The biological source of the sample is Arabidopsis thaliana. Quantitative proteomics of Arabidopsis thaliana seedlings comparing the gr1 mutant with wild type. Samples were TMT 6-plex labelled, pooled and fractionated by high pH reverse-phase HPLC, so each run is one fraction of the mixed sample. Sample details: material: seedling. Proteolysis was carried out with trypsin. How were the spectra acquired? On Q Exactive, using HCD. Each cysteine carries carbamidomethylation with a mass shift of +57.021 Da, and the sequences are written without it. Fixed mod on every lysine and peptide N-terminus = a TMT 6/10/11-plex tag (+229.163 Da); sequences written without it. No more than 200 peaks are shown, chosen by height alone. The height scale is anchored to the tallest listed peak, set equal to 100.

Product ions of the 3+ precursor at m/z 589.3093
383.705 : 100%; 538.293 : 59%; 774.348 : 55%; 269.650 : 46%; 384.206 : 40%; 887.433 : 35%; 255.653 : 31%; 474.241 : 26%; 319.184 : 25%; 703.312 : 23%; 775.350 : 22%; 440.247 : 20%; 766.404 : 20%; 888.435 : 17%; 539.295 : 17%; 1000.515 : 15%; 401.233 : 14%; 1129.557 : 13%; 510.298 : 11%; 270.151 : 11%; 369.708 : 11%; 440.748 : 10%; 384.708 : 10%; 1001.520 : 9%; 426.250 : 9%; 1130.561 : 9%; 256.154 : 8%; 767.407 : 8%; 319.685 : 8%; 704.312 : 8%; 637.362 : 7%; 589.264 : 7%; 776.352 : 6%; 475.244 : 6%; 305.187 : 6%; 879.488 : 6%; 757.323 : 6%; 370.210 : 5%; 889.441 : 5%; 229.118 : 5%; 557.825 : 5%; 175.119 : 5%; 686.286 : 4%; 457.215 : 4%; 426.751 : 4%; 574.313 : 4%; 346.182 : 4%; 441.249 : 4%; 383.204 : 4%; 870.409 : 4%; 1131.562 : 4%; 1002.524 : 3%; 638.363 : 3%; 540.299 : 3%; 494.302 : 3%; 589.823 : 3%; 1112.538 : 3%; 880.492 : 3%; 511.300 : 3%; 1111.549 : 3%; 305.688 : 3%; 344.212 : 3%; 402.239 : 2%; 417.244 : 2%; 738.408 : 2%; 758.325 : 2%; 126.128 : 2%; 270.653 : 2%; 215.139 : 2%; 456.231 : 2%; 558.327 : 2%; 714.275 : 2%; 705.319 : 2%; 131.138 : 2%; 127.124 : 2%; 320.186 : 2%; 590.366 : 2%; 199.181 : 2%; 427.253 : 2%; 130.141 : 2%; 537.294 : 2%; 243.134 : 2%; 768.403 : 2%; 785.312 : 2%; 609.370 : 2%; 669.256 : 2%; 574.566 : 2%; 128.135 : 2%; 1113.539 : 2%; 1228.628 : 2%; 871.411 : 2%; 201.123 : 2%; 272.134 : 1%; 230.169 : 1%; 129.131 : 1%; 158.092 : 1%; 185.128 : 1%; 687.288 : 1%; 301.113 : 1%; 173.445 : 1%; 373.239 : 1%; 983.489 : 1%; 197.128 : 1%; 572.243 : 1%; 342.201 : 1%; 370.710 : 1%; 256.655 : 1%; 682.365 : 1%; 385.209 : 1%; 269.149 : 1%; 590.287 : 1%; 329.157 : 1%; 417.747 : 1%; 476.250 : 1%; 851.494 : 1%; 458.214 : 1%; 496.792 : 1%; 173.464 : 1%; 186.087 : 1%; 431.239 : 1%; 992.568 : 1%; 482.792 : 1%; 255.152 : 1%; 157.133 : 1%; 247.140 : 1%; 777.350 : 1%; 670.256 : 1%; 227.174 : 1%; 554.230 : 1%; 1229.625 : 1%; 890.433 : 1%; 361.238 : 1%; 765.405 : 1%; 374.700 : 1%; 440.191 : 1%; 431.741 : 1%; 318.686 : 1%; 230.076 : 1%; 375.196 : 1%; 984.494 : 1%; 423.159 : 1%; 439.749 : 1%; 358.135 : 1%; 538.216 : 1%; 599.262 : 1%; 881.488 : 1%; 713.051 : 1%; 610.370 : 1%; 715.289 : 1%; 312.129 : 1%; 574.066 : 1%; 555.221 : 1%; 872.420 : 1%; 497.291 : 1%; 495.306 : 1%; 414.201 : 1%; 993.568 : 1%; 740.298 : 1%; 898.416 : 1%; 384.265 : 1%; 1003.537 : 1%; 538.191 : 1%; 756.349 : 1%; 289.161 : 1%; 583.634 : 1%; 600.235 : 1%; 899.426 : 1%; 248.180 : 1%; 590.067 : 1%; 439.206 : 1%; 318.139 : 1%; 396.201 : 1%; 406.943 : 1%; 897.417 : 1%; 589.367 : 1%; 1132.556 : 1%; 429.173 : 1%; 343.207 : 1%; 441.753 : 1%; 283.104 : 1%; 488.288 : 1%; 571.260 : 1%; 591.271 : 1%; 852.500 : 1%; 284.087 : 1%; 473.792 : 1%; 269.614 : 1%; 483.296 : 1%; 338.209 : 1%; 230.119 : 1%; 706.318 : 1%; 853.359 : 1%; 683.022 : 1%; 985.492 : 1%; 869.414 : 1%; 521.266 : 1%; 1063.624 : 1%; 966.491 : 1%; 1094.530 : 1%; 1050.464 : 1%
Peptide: NGHVEIIANDQGNR (almost certain)
Theoretical neutral mass: 1764.9070 Da | Share of listed intensity explained: 83% | Bonds covered: 12 of 13 | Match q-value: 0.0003 | Order taken from the database: N9-D10
What each peak is: 126.128 (tag reporter), 127.124 (tag reporter), 128.135 (tag reporter), 129.131 (tag reporter), 130.141 (tag reporter), 131.138 (tag reporter), 157.133 (internal-IA-CO), 158.092 (y1-NH3), 175.119 (y1), 185.128 (internal-IA), 186.087 (internal-AN), 199.181 (internal-II-CO), 201.123 (internal-VE-CO), 215.139 (internal-EI-CO), 227.174 (internal-II), 229.118 (internal-VE), 230.076 (internal-ND), 230.119 (internal-VE isotope), 230.169 (intact tag), 243.134 (internal-EI), 269.650 (b3++), 270.151 (b3++ isotope), 270.653 (b3++ 2nd isotope), 272.134 (y2-NH3), 289.161 (y2), 301.113 (internal-AND), 319.184 (b4++), 319.685 (b4++ isotope), 320.186 (b4++ 2nd isotope), 329.157 (y3-NH3), 342.201 (internal-VEI), 343.207 (internal-VEI isotope), 344.212 (b1), 346.182 (y3), 358.135 (internal-NDQ), 373.239 (a2), 374.700 (b5-H2O++), 375.196 (b5-NH3++), 383.705 (b5++), 384.206 (b5++ isotope), 384.708 (b5++ 2nd isotope), 385.209 (b5++ 3rd isotope), 401.233 (b2), 402.239 (b2 isotope), 427.253 (internal-EIIA), 429.173 (internal-ANDQ), 431.239 (b6-H2O++), 431.741 (b6-H2O++ isotope), 440.247 (b6++), 440.748 (b6++ isotope), 441.249 (b6++ 2nd isotope), 441.753 (b6++ 3rd isotope), 456.231 (y4-H2O), 457.215 (y4-NH3), 458.214 (y4-NH3 isotope), 474.241 (y4), 475.244 (y4 isotope), 476.250 (y4 2nd isotope), 496.792 (b7++), 497.291 (b7++ isotope), 510.298 (a3), 511.300 (a3 isotope), 521.266 (b3-NH3), 538.293 (b3), 539.295 (b3 isotope), 540.299 (b3 2nd isotope), 571.260 (y5-H2O), 572.243 (y5-NH3), 583.634 (prec-NH3+++), 609.370 (a4), 610.370 (a4 isotope), 637.362 (b4), 638.363 (b4 isotope), 686.286 (y6-NH3), 687.288 (y6-NH3 isotope), 703.312 (y6), 704.312 (y6 isotope), 705.319 (y6 2nd isotope), 706.318 (y6 3rd isotope), 738.408 (a5), 757.323 (y7-NH3), 758.325 (y7-NH3 isotope), 766.404 (b5), 767.407 (b5 isotope), 774.348 (y7), 775.350 (y7 isotope), 776.352 (y7 2nd isotope), 777.350 (y7 3rd isotope), 851.494 (a6), 852.500 (a6 isotope), 869.414 (y8-H2O), 870.409 (y8-NH3), 871.411 (y8-NH3 isotope), 872.420 (y8-NH3 2nd isotope), 879.488 (b6), 880.492 (b6 isotope), 881.488 (b6 2nd isotope), 887.433 (y8), 888.435 (y8 isotope), 889.441 (y8 2nd isotope), 983.489 (y9-NH3), 984.494 (y9-NH3 isotope), 985.492 (y9-NH3 2nd isotope), 992.568 (b7), 993.568 (b7 isotope), 1000.515 (y9), 1001.520 (y9 isotope), 1002.524 (y9 2nd isotope), 1111.549 (y10-H2O), 1112.538 (y10-NH3), 1113.539 (y10-NH3 isotope), 1129.557 (y10), 1130.561 (y10 isotope), 1131.562 (y10 2nd isotope), 1132.556 (y10 3rd isotope), 1228.628 (y11), 1229.625 (y11 isotope)